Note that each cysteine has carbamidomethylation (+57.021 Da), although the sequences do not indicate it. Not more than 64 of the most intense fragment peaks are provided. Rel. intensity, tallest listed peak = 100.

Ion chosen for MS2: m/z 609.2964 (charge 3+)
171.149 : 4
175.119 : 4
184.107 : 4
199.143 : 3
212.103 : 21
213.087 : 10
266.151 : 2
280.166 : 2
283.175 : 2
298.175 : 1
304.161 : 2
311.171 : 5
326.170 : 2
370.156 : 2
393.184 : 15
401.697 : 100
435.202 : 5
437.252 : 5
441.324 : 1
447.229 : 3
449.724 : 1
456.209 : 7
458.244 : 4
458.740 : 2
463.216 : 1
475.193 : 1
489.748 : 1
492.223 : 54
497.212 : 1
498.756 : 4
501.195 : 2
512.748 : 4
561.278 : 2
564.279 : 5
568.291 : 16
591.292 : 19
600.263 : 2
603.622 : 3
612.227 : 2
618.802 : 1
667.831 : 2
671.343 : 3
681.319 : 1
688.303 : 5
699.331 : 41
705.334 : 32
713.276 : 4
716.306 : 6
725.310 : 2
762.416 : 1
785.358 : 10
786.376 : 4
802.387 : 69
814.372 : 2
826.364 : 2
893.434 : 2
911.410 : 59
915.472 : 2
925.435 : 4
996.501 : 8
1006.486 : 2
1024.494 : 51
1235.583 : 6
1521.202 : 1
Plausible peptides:
1. VVTHMMPDLPNVGMER [99%]
Molecular formula: C77H128N22O23S3 | Backbone bonds with an ion: 12 of 15 | Protein: Elongator complex protein 3 (elp3, O14023) | Position in protein: 278-293 | Taxon: Schizosaccharomyces pombe | Observed mass: 1824.867 Da | Order not fixed by the main ion series: T3-H4, P7-D8
Interpreted peaks:
171.149	a2
175.119	y1
184.107	internal-PN-CO
199.143	b2
212.103	internal-PN
213.087	internal-PD
304.161	y2
311.171	internal-PNV
326.170	internal-PDL
370.156	internal-THM
393.184	y7-NH3++
401.697	y7++
435.202	y3
437.252	b4
449.724	y8-NH3++
456.209	b8++
458.244	y8++
475.193	y4-NH3
492.223	y4
501.195	internal-THMM
512.748	b9++
561.278	b10++
564.279	y10++
568.291	b5
591.292	y5
603.622	p-NH3+++
667.831	b12++
681.319	b6-H2O
688.303	y6-NH3
699.331	b6
705.334	y6
785.358	y7-NH3
802.387	y7
814.372	y14++
911.410	b8
915.472	y8
996.501	a9
1006.486	b9-H2O
1024.494	b9
1235.583	b11

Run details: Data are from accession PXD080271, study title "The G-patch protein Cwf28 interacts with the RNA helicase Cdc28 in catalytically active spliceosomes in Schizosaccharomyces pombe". Organism of origin: Schizosaccharomyces pombe. Experimental condition: strain: h- cwf28-TAP::KanMX4; genotype: Cwf28 C-terminally TAP-tagged; material: tandem affinity purification eluate from cells; treatment: bait: Cwf28-TAP; medium: YE + 5S, 32 °C; extract: tandem affinity purification, tryptic digest. Proteins were cut into peptides with trypsin. Mass spectrometer: LTQ Orbitrap Elite. Fragmentation method: HCD.